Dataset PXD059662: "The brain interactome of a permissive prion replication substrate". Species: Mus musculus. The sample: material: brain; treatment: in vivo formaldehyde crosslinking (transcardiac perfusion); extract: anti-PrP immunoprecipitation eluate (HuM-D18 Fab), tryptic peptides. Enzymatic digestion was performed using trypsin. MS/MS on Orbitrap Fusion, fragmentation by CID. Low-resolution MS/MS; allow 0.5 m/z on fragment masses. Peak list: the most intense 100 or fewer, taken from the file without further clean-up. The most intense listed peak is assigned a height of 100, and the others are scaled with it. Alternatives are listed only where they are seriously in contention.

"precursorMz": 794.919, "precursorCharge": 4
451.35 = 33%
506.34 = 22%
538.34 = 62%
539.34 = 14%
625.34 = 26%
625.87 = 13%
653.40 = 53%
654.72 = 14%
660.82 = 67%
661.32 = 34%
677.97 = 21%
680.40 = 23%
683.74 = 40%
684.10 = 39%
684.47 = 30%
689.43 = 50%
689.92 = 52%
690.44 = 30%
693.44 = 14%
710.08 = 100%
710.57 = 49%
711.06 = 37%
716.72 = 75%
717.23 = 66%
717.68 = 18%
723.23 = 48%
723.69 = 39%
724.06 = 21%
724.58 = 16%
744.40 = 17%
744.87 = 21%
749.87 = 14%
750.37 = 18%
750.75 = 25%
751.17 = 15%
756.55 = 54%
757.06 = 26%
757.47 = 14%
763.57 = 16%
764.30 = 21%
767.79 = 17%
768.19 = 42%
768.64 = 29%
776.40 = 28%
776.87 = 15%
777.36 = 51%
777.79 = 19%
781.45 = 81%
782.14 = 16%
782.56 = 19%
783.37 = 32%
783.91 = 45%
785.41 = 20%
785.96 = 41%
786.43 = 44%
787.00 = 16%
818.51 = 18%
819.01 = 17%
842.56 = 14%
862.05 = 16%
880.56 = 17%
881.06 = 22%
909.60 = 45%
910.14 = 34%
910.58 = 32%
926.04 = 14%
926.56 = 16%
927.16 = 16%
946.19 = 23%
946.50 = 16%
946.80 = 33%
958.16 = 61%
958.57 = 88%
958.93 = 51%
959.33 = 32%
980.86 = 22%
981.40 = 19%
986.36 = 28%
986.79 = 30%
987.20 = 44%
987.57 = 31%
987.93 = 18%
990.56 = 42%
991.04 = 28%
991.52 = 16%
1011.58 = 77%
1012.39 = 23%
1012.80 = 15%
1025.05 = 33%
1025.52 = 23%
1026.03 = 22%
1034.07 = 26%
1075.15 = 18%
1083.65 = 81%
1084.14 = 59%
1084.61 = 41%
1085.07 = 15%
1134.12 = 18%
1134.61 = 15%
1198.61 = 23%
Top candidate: [iTRAQ8plex]-K[iTRAQ8plex]VDNALQSGNSQESVTEQDSK[iTRAQ8plex], probability 0.99
PTMs: an iTRAQ 8-plex tag on the N-terminus, an iTRAQ 8-plex tag on K1 and an iTRAQ 8-plex tag on K21; Molecular formula: C111[13C]21H222N37[15N]3O49; Calculated monoisotopic mass: 3175.6725 Da; Order not shown by the fragments: K1-Q7, S8-S11
Fragment ions:
m/z 451.35: y1
m/z 538.34: y2
m/z 653.40: y3
m/z 781.45: y4
m/z 1011.58: y6
m/z 689.43: b7^2+
m/z 862.05: b11^2+
m/z 926.04: b12^2+
m/z 990.56: b13^2+
m/z 1034.07: b14^2+
m/z 1083.65: b15^2+
m/z 1134.12: b16^2+
m/z 1198.61: b17^2+
m/z 818.51: b10^2+ or b2-H2O
m/z 539.34: y2 M+1
m/z 1012.39: y6 M+1